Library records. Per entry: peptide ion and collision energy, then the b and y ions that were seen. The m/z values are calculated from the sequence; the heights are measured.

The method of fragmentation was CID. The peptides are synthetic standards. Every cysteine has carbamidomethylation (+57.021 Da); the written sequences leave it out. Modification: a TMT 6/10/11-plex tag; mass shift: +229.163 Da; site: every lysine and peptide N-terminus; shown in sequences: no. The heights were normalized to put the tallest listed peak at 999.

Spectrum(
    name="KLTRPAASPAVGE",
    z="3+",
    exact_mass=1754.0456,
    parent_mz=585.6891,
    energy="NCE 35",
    ms2=[(205.082, 40, "y2"), (304.150, 20, "y3"), (472.240, 20, "y5"), (479.334, 20, "b4²⁺"), (527.860, 20, "b5²⁺"), (598.898, 20, "b7²⁺"), (642.414, 80, "b8²⁺"), (690.940, 10, "b9²⁺"), (726.459, 999, "b10²⁺"), (775.993, 300, "b11²⁺"), (801.560, 10, "b3"), (804.503, 120, "b12²⁺")]
)

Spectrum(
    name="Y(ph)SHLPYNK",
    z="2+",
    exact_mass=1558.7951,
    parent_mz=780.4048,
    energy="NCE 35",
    ms2=[(376.276, 130, "y1"), (473.200, 240, "b1"), (490.319, 80, "y2"), (560.232, 50, "b2"), (653.382, 110, "y3"), (697.291, 220, "b3"), (750.435, 999, "y4"), (810.375, 549, "b4"), (863.519, 180, "y5"), (907.428, 10, "b5"), (1000.578, 70, "y6"), (1070.491, 40, "b6"), (1087.610, 130, "y7"), (1184.534, 90, "b7")]
)

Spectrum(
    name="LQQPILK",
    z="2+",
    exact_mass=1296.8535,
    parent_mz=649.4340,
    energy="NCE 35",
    ms2=[(343.254, 270, "b1"), (350.252, 10, "y4²⁺"), (376.276, 250, "y1"), (471.313, 350, "b2"), (489.360, 250, "y2"), (599.371, 679, "b3"), (602.444, 70, "y3"), (696.424, 30, "b4"), (699.497, 999, "y4"), (809.508, 200, "b5"), (827.555, 130, "y5"), (922.592, 130, "b6"), (955.614, 230, "y6")]
)

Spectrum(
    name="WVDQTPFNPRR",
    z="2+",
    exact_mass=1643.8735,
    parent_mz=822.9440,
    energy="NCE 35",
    ms2=[(393.722, 10, "y6²⁺"), (416.250, 50, "b1"), (428.273, 30, "y3"), (508.275, 40, "y8²⁺"), (515.318, 40, "b2"), (630.345, 999, "b3"), (735.888, 150, "b10²⁺"), (758.403, 100, "b4"), (786.437, 60, "y6"), (859.451, 130, "b5"), (887.485, 20, "y7"), (956.504, 20, "b6"), (1015.543, 559, "y8"), (1130.570, 30, "y9"), (1217.615, 80, "b8"), (1229.639, 10, "y10"), (1470.769, 230, "b10")]
)